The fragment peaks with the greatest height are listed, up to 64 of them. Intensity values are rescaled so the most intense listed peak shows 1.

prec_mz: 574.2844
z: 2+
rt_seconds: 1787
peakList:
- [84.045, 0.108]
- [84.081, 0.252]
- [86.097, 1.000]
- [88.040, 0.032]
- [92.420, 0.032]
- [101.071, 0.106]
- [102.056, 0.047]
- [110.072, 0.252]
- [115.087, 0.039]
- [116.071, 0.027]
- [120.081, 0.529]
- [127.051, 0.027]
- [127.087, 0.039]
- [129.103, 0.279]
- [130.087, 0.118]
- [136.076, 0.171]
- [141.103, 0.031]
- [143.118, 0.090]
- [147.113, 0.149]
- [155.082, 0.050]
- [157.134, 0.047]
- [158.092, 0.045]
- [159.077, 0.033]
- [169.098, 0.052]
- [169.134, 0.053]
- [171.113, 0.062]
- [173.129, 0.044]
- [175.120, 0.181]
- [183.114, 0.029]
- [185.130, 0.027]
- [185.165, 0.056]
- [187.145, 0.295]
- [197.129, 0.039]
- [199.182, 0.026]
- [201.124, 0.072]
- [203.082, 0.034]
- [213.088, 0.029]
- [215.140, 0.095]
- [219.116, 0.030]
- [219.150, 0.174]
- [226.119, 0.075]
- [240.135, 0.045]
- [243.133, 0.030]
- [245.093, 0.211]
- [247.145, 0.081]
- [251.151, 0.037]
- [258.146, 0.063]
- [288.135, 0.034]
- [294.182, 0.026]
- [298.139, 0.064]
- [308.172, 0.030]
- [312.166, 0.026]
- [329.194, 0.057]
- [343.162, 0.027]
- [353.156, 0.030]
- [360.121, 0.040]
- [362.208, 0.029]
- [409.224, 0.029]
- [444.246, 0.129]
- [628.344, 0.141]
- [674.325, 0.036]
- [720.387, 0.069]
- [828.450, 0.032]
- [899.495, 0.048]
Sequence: ASDGPPFFPGR
Confidence in the match: confident
Also possible: none close
Modifications: none | Theoretical neutral mass: 1146.5458 Da | Intensity explained: 16% | Cleavages seen: 6 of 10 | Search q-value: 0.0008 | Organism: Cavia porcellus | Observed mass: 1146.554 Da | Order not shown by the fragments: A1-S2, D3-G4, P9-G10
Marked peaks: 88.040 = Imm-D, 120.081 = Imm-F, 158.092 = y1-17, 159.077 = b2, 175.120 = y1, 312.166 = y5^2, 329.194 = y3, 409.224 = y7^2, 720.387 = y6

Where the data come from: Species listed for the study: Rattus norvegicus and Cavia porcellus. Conditions of this sample: run type: fraction series; material: cochlea (whole tissue); health: healthy; extract: SDS-PAGE in-gel trypsin digest; fraction: gel slice 4. Protein cleavage by trypsin. Mass spectrometer: Q Exactive. Fragmentation method: HCD.